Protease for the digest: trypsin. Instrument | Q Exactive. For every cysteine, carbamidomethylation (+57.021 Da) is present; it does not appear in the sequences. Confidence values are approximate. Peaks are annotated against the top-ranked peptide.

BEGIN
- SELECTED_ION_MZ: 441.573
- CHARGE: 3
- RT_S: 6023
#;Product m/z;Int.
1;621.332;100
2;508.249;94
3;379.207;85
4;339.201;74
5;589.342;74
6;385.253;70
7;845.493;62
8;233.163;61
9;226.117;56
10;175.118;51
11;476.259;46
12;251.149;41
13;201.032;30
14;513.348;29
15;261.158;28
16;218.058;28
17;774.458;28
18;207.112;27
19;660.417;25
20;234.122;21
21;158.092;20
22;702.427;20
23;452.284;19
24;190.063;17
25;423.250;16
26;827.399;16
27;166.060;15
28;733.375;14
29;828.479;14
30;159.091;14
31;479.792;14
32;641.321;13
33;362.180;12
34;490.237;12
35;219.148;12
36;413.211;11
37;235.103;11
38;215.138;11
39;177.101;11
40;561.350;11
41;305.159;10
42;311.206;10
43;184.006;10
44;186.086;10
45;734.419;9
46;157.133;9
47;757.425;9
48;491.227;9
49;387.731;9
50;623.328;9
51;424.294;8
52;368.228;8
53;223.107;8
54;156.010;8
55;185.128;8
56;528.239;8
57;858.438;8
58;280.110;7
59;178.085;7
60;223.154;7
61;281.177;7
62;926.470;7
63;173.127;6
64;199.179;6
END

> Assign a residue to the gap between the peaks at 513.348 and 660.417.
The peaks are 147.069 apart, matching phenylalanine (F) with residue mass 147.068.

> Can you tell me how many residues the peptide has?
The peptide has 11 residues.

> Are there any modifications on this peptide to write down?
No, none.

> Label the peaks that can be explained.
175.118 (y(1) +R), 385.253 (y(3) +PL), 513.348 (y(4) +K), 660.417 (y(5) +F), 774.458 (y(6) +N), 387.731 (y(6)(2+)), 845.493 (y(7) +A), 423.250 (y(7)(2+)), 479.792 (y(8)(2+) +L), 218.058 (b(2) +GC), 158.092 (y(1)-NH3), 368.228 (y(3)-NH3), 757.425 (y(6)-NH3), 190.063 (a(2))

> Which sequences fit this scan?
GCFLANFKPLR, almost certain

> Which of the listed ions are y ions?
y1, y3, y4, y5, y6, y7 and y8.

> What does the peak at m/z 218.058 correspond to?
mz=218.058; ion=b(2); description=the first 2 residues (GC), charge 1+

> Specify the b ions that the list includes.
b2.